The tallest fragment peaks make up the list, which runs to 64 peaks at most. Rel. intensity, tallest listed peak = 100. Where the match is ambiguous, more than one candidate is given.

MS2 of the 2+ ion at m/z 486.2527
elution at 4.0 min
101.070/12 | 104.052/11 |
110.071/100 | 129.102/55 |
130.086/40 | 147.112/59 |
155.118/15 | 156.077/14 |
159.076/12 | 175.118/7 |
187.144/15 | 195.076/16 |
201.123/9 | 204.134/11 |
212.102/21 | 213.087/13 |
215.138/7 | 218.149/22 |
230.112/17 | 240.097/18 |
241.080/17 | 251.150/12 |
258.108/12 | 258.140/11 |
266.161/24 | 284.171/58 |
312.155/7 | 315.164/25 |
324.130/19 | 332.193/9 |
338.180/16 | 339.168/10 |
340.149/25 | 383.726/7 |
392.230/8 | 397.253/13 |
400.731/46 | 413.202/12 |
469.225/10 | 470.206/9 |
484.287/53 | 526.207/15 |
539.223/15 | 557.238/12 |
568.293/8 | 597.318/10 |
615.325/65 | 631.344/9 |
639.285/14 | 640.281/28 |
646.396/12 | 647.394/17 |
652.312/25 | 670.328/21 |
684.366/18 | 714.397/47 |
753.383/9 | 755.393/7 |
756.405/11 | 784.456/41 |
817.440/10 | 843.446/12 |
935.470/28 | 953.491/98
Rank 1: QEVMSLHK
Est. probability: 99%
Next best: -
Chemical formula: C41H70N12O13S
Precursor error: +0.3 ppm
Share of listed intensity explained: 54%
Backbone bonds with an ion: 7 of 7
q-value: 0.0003
Order not shown by the fragments: none
Interpreted peaks: Imm-H = 110.071 | y5 = 615.325 | y1 = 147.112 | y2 = 284.171 | y1-H2O = 129.102 | y4 = 484.287 | y6 = 714.397 | y1-NH3 = 130.086 | b3-NH3 = 340.149 | y2-H2O = 266.161 | b6-H2O = 670.328 | b2-H2O = 240.097 | a2 = 230.112 | b2-NH3 = 241.080 | internal SLH = 338.180 | y3 = 397.253 | b5-H2O = 557.238 | a1 = 101.070 | y7 = 843.446 | b7^2 = 413.202 | internal LH = 251.150 | b2 = 258.108 | Imm-M = 104.052 | internal MSLH = 469.225 | b3-H2O = 339.168 | y5-H2O = 597.318 | b4-H2O = 470.206 | internal SL = 201.123

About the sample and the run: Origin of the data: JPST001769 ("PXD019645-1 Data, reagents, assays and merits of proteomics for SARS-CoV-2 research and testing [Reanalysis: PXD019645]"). Digest: trypsin. Note that the instrument was Orbitrap Fusion Lumos.